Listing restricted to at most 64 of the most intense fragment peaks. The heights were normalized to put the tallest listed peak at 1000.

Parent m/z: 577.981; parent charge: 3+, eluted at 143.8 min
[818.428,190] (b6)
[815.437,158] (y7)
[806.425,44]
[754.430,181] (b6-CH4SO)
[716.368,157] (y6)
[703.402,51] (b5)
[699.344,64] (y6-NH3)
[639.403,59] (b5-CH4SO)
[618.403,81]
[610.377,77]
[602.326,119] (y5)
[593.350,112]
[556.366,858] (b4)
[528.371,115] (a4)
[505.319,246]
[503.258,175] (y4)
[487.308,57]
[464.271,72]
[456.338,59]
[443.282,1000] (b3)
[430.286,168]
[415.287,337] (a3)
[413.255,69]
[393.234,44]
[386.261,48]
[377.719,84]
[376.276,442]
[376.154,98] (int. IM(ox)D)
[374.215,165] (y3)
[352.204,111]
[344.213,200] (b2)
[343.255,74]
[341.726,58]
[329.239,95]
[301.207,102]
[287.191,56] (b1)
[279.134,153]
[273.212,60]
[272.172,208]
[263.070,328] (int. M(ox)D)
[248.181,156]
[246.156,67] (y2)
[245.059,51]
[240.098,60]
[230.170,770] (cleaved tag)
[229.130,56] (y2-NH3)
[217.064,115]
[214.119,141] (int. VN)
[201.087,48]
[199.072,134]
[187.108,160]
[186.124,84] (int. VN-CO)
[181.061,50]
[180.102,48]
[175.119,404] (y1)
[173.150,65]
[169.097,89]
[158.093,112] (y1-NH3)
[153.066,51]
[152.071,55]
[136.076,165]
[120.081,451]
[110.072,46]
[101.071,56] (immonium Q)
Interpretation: (tmt)-GGVIM(ox)DVVNVEQAR (secure, 99%)
Explained intensity: 59%
Backbone bonds with an ion: 13 of 13
From protein: pyridoxal 5'-phosphate synthase (glutamine hydrolyzing) (EMIHUDRAFT_426056, R1BXE3)
Observed mass: 1730.921 Da

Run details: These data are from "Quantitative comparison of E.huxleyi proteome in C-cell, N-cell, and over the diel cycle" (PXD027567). Organism of origin: Emiliania huxleyi. The protease used was trypsin. Tandem mass spectra were obtained on Q Exactive HF by means of HCD fragmentation.